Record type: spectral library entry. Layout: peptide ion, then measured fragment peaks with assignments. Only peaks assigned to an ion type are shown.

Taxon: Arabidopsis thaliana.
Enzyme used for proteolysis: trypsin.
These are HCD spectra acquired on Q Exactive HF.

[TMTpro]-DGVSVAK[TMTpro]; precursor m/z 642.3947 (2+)
```text
305.21, 55 (whole tag)
420.24, 85 (b1)
451.32, 100 (y1)
477.26, 43 (b2)
522.36, 89 (y2)
548.34, 47 (a3)
576.33, 66 (b3)
621.43, 26 (y3)
633.39, 7 (p-H2O++)
635.37, 10 (a4)
645.35, 19 (b4-H2O)
663.36, 75 (b4)
708.46, 62 (y4)
734.44, 28 (a5)
744.42, 26 (b5-H2O)
762.43, 55 (b5)
833.47, 55 (b6)
864.55, 45 (y6)
```
ID confidence: 0.99

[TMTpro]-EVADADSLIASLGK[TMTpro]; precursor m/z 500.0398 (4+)
```text
141.07, 4 (internal AS-H2O)
159.08, 9 (internal AS)
171.11, 3 (internal VA)
173.13, 17 (internal SL-CO)
185.13, 4 (internal IA)
187.07, 18 (internal AD)
201.12, 8 (internal SL)
203.07, 4 (internal DS)
226.16, 4 (y1++)
256.09, 8 (internal ADS-H2O)
274.10, 5 (internal ADS)
298.14, 10 (internal DSL-H2O)
302.10, 7 (internal DAD)
305.21, 14 (whole tag)
316.15, 6 (internal DSL)
389.13, 4 (internal DADS)
406.26, 7 (a1)
434.26, 69 (b1)
451.32, 30 (y1)
505.33, 7 (a2)
508.34, 100 (y2)
515.31, 3 (b2-H2O)
533.32, 56 (b2)
604.36, 23 (b3)
621.43, 8 (y3)
708.46, 12 (y4)
719.39, 35 (b4)
779.49, 9 (y5)
790.42, 5 (b5)
905.45, 7 (b6)
974.47, 21 (b7-H2O)
992.48, 11 (b7)
1105.57, 5 (b8)
```
ID confidence: 0.99

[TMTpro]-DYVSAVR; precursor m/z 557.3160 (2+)
```text
112.09, 12 (imm(R-NH3))
136.08, 22 (imm(Y))
157.11, 4 (y1-H2O)
158.09, 17 (y1-NH3)
175.12, 100 (y1)
257.16, 7 (y2-NH3)
274.19, 6 (y2)
305.21, 17 (whole tag)
345.23, 5 (y3)
420.24, 24 (b1)
583.30, 13 (b2)
682.37, 8 (b3)
694.39, 58 (y6)
751.40, 8 (b4-H2O)
769.40, 11 (b4)
840.44, 7 (b5)
```
ID confidence: 0.99

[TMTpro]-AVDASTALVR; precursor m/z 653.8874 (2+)
```text
112.09, 7 (imm(R-NH3))
158.09, 14 (y1-NH3)
175.12, 89 (y1)
257.16, 12 (y2-NH3)
274.19, 7 (y2)
305.21, 51 (whole tag)
348.26, 10 (a1)
370.25, 8 (y3-NH3)
376.25, 25 (b1)
387.27, 6 (y3)
458.31, 8 (y4)
475.32, 10 (b2)
542.33, 14 (y5-NH3)
590.35, 26 (b3)
646.39, 7 (y6)
661.38, 11 (b4)
717.43, 100 (y7)
730.41, 7 (b5-H2O)
748.42, 6 (b5)
831.45, 8 (b6-H2O)
832.45, 13 (y8)
849.46, 7 (b6)
920.50, 13 (b7)
931.52, 9 (y9)
```
ID confidence: 0.99